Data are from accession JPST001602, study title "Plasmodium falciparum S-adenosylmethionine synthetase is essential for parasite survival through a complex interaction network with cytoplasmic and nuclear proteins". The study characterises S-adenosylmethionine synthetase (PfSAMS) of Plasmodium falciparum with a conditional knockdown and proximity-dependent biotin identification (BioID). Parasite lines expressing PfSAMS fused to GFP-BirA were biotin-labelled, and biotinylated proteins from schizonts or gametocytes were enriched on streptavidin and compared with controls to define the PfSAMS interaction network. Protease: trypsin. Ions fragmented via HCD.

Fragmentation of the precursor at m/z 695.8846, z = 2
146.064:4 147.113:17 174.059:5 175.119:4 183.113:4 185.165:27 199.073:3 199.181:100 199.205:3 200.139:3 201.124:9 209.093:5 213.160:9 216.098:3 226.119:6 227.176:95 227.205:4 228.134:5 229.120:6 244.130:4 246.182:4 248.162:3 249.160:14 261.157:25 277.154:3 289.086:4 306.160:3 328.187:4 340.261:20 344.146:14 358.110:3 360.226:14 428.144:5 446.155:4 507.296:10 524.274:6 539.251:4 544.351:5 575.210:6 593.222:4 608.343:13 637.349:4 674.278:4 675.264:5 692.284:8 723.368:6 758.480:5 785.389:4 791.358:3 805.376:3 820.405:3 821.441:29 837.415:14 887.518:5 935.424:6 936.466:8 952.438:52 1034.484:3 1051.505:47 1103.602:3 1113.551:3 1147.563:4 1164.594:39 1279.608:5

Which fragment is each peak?
147.11 y1
261.16 y2
360.23 y3
507.30 y4
608.34 y5
723.37 y6
837.42 y7
952.44 y8
1051.51 y9
1164.59 y10
227.18 b2
340.26 b3
244.13 y2-17
1034.48 y9-17
1147.56 y10-17
199.18 a2
185.17 int LV-28
213.16 int LV
328.19 int LVD
446.16 int DNDT

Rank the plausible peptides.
{"LLLVDNDTFVNK": "99%"}
Probable co-eluting peptide: IDDLDPSIFETK (2+), giving b2 229.12, y2 248.16, b3 344.15, y4 524.27, y7 821.44, y8 936.47, y11 1279.61